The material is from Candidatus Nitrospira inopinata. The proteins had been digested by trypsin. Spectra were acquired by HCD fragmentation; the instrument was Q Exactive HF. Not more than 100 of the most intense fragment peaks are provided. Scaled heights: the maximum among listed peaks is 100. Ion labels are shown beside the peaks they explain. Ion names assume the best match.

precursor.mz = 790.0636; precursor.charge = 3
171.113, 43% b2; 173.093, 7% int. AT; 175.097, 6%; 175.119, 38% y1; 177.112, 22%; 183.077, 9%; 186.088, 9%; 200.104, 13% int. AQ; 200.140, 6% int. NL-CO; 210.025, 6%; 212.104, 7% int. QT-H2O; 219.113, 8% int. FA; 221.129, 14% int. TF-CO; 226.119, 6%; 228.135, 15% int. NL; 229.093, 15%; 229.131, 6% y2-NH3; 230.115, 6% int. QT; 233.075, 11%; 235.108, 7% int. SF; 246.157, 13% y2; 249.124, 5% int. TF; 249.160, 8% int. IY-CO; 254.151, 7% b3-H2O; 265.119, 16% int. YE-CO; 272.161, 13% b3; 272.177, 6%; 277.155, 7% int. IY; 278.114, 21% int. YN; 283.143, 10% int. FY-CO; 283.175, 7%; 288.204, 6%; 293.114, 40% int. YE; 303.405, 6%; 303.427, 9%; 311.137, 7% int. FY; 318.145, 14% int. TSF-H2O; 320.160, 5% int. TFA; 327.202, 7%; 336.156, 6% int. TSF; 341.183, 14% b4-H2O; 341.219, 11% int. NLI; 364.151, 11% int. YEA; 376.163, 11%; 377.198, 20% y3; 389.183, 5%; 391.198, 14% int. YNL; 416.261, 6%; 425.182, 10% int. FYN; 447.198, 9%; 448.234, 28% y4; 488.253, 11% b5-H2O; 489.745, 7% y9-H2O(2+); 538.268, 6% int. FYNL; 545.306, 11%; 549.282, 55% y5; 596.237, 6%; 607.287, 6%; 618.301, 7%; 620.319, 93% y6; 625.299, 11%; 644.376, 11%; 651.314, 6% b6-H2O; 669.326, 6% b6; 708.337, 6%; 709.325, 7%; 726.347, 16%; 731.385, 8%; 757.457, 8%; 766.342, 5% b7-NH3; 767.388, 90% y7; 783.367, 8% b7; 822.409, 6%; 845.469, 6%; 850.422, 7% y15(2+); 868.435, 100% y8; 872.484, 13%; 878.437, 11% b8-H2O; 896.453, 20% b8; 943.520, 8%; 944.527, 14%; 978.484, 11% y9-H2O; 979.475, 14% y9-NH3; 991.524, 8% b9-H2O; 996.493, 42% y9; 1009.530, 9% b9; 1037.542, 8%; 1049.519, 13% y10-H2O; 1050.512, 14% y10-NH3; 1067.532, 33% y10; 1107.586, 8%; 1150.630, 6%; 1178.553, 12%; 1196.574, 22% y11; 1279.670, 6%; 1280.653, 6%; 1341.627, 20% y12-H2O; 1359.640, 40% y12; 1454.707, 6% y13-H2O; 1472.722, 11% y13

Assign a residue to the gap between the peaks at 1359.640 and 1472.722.
Here the gap is 113.082, a match for leucine or isoleucine (L/I) with its residue mass of 113.084.

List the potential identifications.
AVTSFYNLIYEAQTFATAMAR 99%

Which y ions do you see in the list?
y1, y2, y3, y4, y5, y6, y7, y8, y9, y10, y11, y12, y13 and y15.

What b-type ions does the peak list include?
b2, b3, b6, b7, b8 and b9.

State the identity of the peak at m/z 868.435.
What appears at m/z 868.435 is y8, namely the last 8 residues (TFATAMAR), charge 1+.

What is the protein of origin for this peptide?
Uncharacterized protein (NITINOP_0868, A0A0S4KN20), residues 8 to 28.